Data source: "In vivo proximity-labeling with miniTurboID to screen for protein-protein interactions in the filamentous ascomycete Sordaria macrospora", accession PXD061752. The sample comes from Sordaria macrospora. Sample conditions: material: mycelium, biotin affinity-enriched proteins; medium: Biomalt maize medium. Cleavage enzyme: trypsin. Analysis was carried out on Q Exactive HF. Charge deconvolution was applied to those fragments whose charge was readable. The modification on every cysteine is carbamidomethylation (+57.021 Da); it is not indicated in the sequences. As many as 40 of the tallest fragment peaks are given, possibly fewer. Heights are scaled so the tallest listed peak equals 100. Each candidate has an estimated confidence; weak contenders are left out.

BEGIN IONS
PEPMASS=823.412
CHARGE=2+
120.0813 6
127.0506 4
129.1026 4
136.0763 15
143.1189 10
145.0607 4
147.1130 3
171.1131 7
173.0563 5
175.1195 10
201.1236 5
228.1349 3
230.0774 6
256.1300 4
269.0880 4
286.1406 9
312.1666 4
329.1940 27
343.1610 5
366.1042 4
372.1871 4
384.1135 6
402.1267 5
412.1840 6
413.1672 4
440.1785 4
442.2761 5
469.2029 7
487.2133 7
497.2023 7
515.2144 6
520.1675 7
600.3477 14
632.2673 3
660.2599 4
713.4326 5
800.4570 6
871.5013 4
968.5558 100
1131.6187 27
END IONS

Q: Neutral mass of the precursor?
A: 1644.809 Da, obtained as 2 × (m/z − 1.00728).

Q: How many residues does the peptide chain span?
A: 17 residues in total.

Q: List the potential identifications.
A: DGN[+0.9840]GGLYPASIGTLPGR (0.90)

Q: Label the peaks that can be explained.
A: immonium Y 136.08, GL-CO internal 143.12, a2 145.06, GL internal 171.11, b2 173.06, y1 175.12, SI internal 201.12, GGL internal 228.13, GN[+0.9840]G internal 230.08, PAS internal 256.13, y3-NH3 312.17, y3 329.19, N[+0.9840]GGL internal 343.16, b5-H2O 384.11, b5 402.13, y4 442.28, a6 487.21, b6-H2O 497.20, b6 515.21, y6 600.35, b7-H2O 660.26, y7 713.43, y8 800.46, y9 871.50, y10 968.56, y11 1131.62